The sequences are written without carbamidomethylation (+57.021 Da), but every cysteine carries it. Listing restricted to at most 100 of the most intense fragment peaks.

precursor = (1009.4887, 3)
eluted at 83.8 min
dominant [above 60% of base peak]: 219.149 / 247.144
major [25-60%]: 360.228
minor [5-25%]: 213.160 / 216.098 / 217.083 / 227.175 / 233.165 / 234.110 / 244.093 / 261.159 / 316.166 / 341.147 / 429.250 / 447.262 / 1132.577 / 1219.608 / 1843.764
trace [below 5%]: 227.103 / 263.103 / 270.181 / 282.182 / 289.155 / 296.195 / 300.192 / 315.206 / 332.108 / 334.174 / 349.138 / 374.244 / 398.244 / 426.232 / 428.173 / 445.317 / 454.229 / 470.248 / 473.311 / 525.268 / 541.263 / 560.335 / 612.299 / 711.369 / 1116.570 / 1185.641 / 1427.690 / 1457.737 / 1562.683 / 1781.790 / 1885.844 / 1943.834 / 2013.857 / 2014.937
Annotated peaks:
216.098  y2-H2O+
217.083  y2-NH3+
219.149  a2+
227.103  int PE
227.175  int LL
233.165  int FL-CO
234.110  y2+
244.093  int EN
247.144  b2+
261.159  int FL
263.103  int FD
332.108  y3-NH3+
341.147  int PEN
349.138  y3+
360.228  b3+
374.244  int FLL
445.317  a4+
454.229  int PENI
473.311  b4+
525.268  int PENIA
560.335  b5+
1562.683  y16+
1843.764  y19+
2013.857  y21+
Leading candidate: VFLLSPENIAVSGHGGIAHADAESASFDQS (prob. 0.90)
Formula: C132H200N36O46; Theoretical neutral mass: 3025.4417 Da; Mass error: +0.8 ppm; Matched intensity: 76%; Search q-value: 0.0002; Stretches of unproven order: V1-F2, P6-I9, A10-V11, S12-H14, G15-F27, Q29-S30

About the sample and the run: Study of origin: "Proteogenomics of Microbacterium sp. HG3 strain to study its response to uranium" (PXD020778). Sample from Microbacterium sp. Recorded for this sample: strain: HG3. Digestion: trypsin. MS used: Q Exactive HF.